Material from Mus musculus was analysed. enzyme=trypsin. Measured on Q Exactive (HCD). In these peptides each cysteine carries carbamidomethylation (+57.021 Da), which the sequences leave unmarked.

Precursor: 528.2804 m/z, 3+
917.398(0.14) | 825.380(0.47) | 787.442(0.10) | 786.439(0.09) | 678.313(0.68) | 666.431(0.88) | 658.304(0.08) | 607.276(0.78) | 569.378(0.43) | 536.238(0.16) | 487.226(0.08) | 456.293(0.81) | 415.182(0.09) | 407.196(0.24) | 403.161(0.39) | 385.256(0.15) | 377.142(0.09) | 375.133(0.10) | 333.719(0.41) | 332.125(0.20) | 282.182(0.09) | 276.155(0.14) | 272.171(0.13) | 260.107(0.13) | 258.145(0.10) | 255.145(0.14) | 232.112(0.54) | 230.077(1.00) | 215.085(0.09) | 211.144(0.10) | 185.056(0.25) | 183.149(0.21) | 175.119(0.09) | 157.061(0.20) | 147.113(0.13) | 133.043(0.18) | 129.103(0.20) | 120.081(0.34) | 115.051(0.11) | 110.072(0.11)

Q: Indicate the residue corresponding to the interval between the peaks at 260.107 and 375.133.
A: A difference of 115.026 is observed; it matches aspartate (D), residue mass 115.027.

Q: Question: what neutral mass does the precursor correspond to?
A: The neutral mass is 1581.819 Da, from (m/z − 1.00728) × 3.

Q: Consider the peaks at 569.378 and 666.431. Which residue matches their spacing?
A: Here the gap is 97.053, a match for proline (P) with its residue mass of 97.053.

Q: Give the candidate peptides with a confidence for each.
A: CVDKPSTEPLALPR (99%)

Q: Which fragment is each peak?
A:
175.119 y1
272.171 y2
385.256 y3
456.293 y4
569.378 y5
666.431 y6
333.719 y6++
260.107 b2
375.133 b3
917.398 b8
255.145 y2-NH3
133.043 a1
232.112 a2
282.182 int PLA
415.182 int PSTE

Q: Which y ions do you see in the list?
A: y1, y2, y3, y4, y5 and y6.